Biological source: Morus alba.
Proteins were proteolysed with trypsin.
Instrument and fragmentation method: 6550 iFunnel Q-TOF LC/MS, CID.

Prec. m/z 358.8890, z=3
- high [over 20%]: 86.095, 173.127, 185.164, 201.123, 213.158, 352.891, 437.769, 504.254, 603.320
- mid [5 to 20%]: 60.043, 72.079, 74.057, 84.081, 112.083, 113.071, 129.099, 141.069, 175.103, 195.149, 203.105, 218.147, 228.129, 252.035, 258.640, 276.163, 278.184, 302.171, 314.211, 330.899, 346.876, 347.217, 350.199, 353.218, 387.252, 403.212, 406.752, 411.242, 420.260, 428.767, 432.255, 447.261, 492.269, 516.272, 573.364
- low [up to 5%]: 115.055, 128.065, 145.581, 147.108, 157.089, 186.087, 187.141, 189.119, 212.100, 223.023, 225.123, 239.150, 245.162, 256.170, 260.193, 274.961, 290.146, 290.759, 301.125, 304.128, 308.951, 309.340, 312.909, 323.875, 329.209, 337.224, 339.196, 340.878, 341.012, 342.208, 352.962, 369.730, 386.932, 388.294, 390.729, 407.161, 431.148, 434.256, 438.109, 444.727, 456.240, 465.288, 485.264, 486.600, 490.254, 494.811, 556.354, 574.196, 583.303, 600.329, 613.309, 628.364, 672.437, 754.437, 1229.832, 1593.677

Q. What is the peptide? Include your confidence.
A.
1) SLTTVQGLKK | 95%

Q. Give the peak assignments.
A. 388.294 = y3, 573.364 = y5, 672.437 = y6, 387.252 = y7++, 437.769 = y8++, 201.123 = b2, 302.171 = b3, 403.212 = b4, 556.354 = y5-NH3, 428.767 = y8-H2O++, 613.309 = b6-NH3, 60.043 = a1, 173.127 = a2, 352.891 = p-H2O+++, 353.218 = p-NH3+++, 186.087 = internal QG, 72.079 = imm. V, 84.081 = imm. K-NH3, 86.095 = imm. L/I

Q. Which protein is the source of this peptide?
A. Protein translation factor SUI1-1-like protein (L484_011889, W9RRK9, Morus notabilis), residues 156 to 165 (shared; other genes: 1).

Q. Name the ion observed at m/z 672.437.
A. Ion: y6. m/z: 672.437. Corresponds to the last 6 residues (VQGLKK), charge 1+.

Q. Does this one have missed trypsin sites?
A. Count: 1. Location: after K9.